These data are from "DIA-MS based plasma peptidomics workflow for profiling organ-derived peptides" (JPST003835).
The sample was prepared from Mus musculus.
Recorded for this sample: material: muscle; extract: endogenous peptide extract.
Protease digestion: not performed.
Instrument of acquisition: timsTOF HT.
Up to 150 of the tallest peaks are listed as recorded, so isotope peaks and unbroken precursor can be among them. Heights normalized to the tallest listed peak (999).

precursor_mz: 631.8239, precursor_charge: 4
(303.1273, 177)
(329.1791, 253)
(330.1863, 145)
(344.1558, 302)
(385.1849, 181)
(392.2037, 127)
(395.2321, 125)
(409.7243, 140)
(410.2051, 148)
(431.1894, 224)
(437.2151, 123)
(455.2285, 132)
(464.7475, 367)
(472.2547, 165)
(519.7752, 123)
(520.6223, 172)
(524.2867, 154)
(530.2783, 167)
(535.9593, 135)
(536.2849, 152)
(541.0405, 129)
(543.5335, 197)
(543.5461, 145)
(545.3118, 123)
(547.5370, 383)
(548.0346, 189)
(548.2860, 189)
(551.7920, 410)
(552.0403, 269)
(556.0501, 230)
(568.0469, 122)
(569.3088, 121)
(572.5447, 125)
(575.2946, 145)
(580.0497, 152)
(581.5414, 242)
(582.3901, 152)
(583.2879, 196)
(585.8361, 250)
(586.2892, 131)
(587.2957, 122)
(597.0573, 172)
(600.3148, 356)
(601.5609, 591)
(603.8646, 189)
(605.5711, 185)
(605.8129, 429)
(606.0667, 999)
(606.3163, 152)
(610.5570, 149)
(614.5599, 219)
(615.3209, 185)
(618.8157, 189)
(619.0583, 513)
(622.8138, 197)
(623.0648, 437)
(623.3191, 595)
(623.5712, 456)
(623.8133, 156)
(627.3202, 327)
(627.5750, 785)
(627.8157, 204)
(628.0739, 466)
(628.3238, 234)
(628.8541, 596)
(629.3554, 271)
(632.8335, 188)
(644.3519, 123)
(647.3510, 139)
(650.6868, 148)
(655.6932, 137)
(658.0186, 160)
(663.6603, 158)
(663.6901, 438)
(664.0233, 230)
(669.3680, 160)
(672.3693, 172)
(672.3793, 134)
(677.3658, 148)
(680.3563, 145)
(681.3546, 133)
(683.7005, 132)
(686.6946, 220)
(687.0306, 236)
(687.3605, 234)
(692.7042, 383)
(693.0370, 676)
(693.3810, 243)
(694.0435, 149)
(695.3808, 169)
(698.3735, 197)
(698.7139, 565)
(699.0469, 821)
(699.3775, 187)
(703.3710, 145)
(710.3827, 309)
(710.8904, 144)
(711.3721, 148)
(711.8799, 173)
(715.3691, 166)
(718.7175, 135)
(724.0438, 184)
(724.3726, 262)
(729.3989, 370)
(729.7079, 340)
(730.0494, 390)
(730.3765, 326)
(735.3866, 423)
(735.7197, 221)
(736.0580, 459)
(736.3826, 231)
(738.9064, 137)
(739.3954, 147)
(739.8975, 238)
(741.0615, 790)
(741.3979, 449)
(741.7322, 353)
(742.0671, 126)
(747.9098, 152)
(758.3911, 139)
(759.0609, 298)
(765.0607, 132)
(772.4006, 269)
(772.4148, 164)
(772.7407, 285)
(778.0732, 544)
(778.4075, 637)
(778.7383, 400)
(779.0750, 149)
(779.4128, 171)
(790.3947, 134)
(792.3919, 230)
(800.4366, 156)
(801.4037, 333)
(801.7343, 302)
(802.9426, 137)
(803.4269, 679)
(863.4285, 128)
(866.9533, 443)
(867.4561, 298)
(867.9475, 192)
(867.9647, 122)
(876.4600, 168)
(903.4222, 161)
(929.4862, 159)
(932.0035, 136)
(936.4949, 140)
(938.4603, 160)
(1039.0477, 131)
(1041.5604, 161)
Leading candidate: SQLKSQGAQLKSYGQQKSQQQSS - firm
Mods: none
Monoisotopic mass: 2523.2677 Da
Mass error: -0.5 ppm
Explained intensity: 28%
Cleavages seen: 13 of 22
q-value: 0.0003
Residues whose order the peaks leave open: S1-L3, K4-Q6, K11-S12, K17-Q19
What each peak is: 627.5750 (prec-NH3^4) | 693.0370 (b19^3 iso1) | 778.4075 (b21^3 iso1) | 628.8541 (b12^2) | 778.0732 (b21^3) | 736.0580 (b20^3 iso2) | 866.9533 (b16^2) | 735.3866 (b20^3) | 778.7383 (b21^3 iso2) | 692.7042 (b19^3) | 729.3989 (b7) | 464.7475 (b9^2) | 627.3202 (prec-H2O^4) | 710.3827 (b13^2) | 344.1558 (int. SQQ) | 867.4561 (b16^2 iso1) | 629.3554 (b12^2 iso1) | 329.1791 (b3) | 792.3919 (y7) | 431.1894 (y4-H2O) | 735.7197 (b20^3 iso1) | 385.1849 (int. QQQ) | 303.1273 (y3-H2O) | 672.3693 (b6) | 472.2547 (int. QQKS) | 903.4222 (y8-NH3) | 1041.5604 (b10) | 800.4366 (b8) | 779.0750 (b21^3 iso3) | 711.3721 (b7-H2O) | 710.8904 (b13^2 iso1) | 738.9064 (b14^2) | 790.3947 (y14-NH3^2) | 392.2037 (b8-NH3^2) | 867.9647 (b16^2 iso2)